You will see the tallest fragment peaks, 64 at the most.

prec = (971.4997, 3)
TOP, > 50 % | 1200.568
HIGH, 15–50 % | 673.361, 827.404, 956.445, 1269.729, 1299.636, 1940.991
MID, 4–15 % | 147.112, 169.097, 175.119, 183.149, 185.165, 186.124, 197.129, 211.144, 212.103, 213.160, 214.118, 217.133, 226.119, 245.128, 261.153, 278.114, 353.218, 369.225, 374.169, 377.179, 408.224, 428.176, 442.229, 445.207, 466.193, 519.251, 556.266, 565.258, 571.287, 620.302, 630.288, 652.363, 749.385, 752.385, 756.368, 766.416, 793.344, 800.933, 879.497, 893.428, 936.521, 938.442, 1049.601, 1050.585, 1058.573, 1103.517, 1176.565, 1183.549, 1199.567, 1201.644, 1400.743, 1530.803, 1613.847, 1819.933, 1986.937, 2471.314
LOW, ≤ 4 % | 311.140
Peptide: NPTDKPIIGISTYNVVPFEAGQYFNK
Confidence: high
Other candidates: none close
PTMs: none; Chemical formula: C135H202N32O40; Precursor error: +0.6 ppm; Explained intensity: 65%; Bond coverage: 18 of 25; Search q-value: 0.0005; Order not shown by the fragments: N1-P2, T3-D4, P6-I7, S11-Y13, N14-V15, G21-Q22
Assignments: y1 +K at 147.112; y2 +N at 261.153; y3 +F at 408.224; y4 +Y at 571.287; y6 +GQ at 756.368; y7 +A at 827.404; y8 +E at 956.445; y9 +F at 1103.517; y10 +P at 1200.568; y11 +V at 1299.636; b2 +NP at 212.103; b4 +TD at 428.176; b5 +K at 556.266; b7 +PI at 766.416; b8 +I at 879.497; b9 +G at 936.521; b10 +I at 1049.601; b13 +STY at 1400.743; b15 +NV at 1613.847; y8-H2O at 938.442; y10-NH3 at 1183.549; b7-NH3 at 749.385; int(PI-CO) at 183.149; int(NV-CO) at 186.124; int(VP) at 197.129; int(PI) at 211.144; int(NV) at 214.118; int(PF-CO) at 217.133; int(PF) at 245.128; int(YN) at 278.114; int(YF) at 311.140; int(PFE) at 374.169; int(YNV) at 377.179; int(PTDK) at 442.229; int(PFEA) at 445.207; int(STYN) at 466.193; int(PFEAGQ) at 630.288; int(PTDKPI) at 652.363

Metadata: Source species: Cricetulus griseus. The study asks why mutant Chinese hamster ovary cells (CHO-MG) take up less polyamine and resist the polyamine synthesis inhibitor MGBG. Label-free membrane proteomics compared four biological replicates each of wild-type CHO and CHO-MG cells, alongside genome sequencing and knockdown or complementation of ATP13A3. Recorded for this sample: strain: CHO cells; material: cells; extract: membrane fraction. Protein cleavage by trypsin. Measurements were performed with Q Exactive HF as the instrument. The peak lists were processed by MaxQuant, which moves fragments of known charge to their 1+ m/z.